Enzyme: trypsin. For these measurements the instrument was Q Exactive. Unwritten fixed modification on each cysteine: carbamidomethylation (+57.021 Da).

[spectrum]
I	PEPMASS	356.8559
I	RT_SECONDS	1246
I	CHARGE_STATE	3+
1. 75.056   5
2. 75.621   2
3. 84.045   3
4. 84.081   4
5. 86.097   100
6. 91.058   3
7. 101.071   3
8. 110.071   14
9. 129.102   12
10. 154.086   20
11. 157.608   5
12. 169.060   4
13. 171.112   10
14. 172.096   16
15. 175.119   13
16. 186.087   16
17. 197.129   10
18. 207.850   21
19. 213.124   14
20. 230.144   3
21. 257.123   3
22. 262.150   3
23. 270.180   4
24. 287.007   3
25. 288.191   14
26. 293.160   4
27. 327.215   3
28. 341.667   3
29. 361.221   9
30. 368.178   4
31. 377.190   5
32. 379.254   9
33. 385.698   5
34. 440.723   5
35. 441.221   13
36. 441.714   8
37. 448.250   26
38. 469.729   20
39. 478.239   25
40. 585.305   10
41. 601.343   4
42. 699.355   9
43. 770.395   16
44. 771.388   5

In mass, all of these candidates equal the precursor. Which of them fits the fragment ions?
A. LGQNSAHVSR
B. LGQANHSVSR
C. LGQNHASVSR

B = LGQANHSVSR. Matched b and y fragment ions: 7 for A, 11 for B and 8 for C.

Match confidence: 0.99
Peak annotations: [(84.045, "imm. Q-NH3"), (86.097, "imm. L/I"), (101.071, "imm. Q"), (110.071, "imm. H"), (171.112, "b2"), (175.119, "y1"), (186.087, "internal GQ"), (257.123, "internal GQA"), (262.150, "y2"), (293.160, "y5++"), (341.667, "y6-NH3++"), (361.221, "y3"), (377.190, "y7-NH3++"), (385.698, "y7++"), (440.723, "y8-H2O++"), (441.221, "y8-NH3++"), (448.250, "y4"), (469.729, "y9-NH3++"), (478.239, "y9++"), (585.305, "y5"), (699.355, "y6"), (770.395, "y7")]